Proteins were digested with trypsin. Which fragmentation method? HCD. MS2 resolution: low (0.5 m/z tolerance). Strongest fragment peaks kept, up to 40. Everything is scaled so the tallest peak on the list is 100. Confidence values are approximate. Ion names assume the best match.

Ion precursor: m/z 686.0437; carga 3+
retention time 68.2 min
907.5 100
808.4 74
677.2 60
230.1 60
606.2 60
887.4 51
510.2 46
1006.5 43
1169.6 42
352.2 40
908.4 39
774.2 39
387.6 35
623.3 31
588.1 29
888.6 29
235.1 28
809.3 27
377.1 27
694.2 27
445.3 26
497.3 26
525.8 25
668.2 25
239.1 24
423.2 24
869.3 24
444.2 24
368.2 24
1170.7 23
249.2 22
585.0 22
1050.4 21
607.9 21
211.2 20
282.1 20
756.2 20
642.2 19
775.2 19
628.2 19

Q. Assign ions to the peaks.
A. b2+ at 230.1, b6++ at 352.2, b3+ at 377.1, b7++ at 387.6, y3+ at 423.2, b8++ at 444.2, y4+ at 510.2, b9++ at 525.8, b5+ at 606.2, y5+ at 623.3, y11++ at 642.2, y12++ at 677.2, y6+ at 694.2, b7-H2O+ at 756.2, b7+ or b14++ at 774.2, y7+ at 808.4, y7+ isotope at 809.3, b8-H2O+ at 869.3, b8+ at 887.4, b8+ isotope at 888.6, y8+ at 907.5, y8+ isotope at 908.4, y9+ at 1006.5, b9+ at 1050.4, y10+ at 1169.6, y10+ isotope at 1170.7

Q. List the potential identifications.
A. TQFTQPALYVVNALSYLK
P(correct): 99%

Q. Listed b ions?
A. b2, b3, b5, b6, b7, b8 and b9.

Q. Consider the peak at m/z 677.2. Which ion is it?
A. The ion at m/z 677.2 is y12++, corresponding to the last 12 residues (ALYVVNALSYLK), charge 2+.

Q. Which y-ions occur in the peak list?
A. y3, y4, y5, y6, y7, y8, y9, y10, y11 and y12.

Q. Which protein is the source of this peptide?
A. Polyketide biosynthesis malonyl CoA-acyl carrier protein transacylase PksC (pksC, O34825), residues 54 to 71.